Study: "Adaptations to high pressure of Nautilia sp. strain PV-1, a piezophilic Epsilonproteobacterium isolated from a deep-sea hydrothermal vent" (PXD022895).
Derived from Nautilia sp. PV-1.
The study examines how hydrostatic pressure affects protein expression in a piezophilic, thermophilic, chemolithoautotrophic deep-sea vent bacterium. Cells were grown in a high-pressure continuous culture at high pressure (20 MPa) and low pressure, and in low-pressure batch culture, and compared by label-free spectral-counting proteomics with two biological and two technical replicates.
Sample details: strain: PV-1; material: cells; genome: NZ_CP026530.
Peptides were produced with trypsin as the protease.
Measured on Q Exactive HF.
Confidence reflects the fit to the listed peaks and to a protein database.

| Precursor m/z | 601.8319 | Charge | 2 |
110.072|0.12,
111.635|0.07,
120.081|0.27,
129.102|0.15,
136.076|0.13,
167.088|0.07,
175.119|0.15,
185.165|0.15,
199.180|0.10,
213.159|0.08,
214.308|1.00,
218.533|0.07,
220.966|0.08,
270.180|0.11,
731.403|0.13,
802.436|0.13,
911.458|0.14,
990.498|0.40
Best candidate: VIGMAGILDSAR
Estimated probability: 90%
Calculated monoisotopic mass: 1201.6489 Da; Cleavages seen: 5 of 11; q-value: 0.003; Source protein: Malate dehydrogenase (mdh, B9L5I9); Measured neutral mass: 1201.649 Da; Order not fixed by the main ion series: V1-I2, G6-A11
What each peak is:
110.072|0.12 = unknown,
111.635|0.07 = unknown,
120.081|0.27 = unknown,
129.102|0.15 = unknown,
136.076|0.13 = unknown,
167.088|0.07 = unknown,
175.119|0.15 = y1,
185.165|0.15 = a2,
199.180|0.10 = unknown,
213.159|0.08 = b2,
214.308|1.00 = unknown,
218.533|0.07 = unknown,
220.966|0.08 = unknown,
270.180|0.11 = b3,
731.403|0.13 = y7,
802.436|0.13 = y8,
911.458|0.14 = unknown,
990.498|0.40 = y10